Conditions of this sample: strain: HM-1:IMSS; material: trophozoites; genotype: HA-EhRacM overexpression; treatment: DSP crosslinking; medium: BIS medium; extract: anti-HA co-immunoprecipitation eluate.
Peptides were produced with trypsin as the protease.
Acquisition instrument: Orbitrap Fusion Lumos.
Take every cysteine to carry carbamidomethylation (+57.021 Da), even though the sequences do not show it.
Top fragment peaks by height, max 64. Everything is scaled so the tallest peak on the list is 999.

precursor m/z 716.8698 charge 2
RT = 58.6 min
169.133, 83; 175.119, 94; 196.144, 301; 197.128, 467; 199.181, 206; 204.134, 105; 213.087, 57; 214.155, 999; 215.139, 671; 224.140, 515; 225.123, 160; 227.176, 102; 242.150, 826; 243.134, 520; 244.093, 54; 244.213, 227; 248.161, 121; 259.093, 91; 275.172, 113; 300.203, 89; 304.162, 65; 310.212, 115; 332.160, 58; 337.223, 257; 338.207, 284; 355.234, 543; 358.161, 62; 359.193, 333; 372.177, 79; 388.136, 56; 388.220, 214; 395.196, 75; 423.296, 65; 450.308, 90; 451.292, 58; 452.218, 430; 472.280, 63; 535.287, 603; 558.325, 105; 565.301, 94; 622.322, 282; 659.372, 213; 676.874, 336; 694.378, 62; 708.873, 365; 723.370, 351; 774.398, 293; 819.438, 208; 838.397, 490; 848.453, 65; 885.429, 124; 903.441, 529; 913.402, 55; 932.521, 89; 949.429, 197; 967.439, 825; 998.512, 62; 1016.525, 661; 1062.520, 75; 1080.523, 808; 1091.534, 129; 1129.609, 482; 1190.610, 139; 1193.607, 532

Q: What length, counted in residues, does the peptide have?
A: It contains 13 residues.

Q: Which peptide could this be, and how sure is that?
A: IEEELGNIPYAGK (0.99)

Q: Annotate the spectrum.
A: 204.134 = y2, 215.139 = a2, 225.123 = b2-H2O, 243.134 = b2, 275.172 = y3, 372.177 = b3, 535.287 = y5, 819.438 = y8, 932.521 = y9, 1190.610 = y11

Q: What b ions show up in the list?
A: b2 and b3.